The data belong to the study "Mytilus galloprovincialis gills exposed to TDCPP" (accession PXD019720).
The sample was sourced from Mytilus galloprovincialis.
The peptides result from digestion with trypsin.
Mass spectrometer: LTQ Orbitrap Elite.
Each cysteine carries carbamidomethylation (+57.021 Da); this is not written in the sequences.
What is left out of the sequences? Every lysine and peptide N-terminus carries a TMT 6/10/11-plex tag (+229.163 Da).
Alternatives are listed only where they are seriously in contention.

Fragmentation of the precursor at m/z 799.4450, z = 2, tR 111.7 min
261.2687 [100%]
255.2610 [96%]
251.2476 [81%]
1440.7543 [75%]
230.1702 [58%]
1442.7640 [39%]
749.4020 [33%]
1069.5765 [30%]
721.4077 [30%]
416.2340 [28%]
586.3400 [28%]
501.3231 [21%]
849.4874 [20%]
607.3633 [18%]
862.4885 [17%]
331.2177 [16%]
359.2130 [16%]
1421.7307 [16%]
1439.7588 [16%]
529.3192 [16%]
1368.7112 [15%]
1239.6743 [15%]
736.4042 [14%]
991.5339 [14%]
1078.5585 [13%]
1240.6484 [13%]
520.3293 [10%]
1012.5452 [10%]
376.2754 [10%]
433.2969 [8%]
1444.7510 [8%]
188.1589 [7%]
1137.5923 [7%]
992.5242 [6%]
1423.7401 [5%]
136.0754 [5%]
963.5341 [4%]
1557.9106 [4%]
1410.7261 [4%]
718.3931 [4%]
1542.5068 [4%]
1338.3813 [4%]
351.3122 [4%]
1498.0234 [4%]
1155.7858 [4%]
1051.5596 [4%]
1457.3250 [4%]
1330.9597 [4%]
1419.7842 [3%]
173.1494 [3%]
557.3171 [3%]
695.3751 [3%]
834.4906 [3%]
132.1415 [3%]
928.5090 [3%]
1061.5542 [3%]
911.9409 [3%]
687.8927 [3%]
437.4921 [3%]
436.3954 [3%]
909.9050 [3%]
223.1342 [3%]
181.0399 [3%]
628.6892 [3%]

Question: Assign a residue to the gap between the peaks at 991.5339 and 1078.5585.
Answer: The gap amounts to 87.0246; the matching residue is serine (S) at residue mass 87.0320.

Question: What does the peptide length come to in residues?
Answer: Residues: 11.

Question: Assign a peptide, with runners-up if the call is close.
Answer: EGIGYLESSGK
Chance of being right: 0.99

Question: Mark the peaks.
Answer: 136.0754 Y immonium, 230.1702 tag ion, 331.2177 a1, 359.2130 b1, 376.2754 y1, 416.2340 b2, 433.2969 y2, 501.3231 a3, 520.3293 y3, 529.3192 b3, 586.3400 b4, 607.3633 y4, 718.3931 y5-H2O, 721.4077 a5, 736.4042 y5, 749.4020 b5, 834.4906 a6, 849.4874 y6, 862.4885 b6, 963.5341 a7, 991.5339 b7, 1012.5452 y7, 1051.5596 y8-H2O, 1069.5765 y8, 1078.5585 b8, 1239.6743 y10

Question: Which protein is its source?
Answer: Uncharacterized protein (MGAL_10B086790, A0A8B6C5U0), residues 20 to 30 (other genes whose proteins hold it: 1).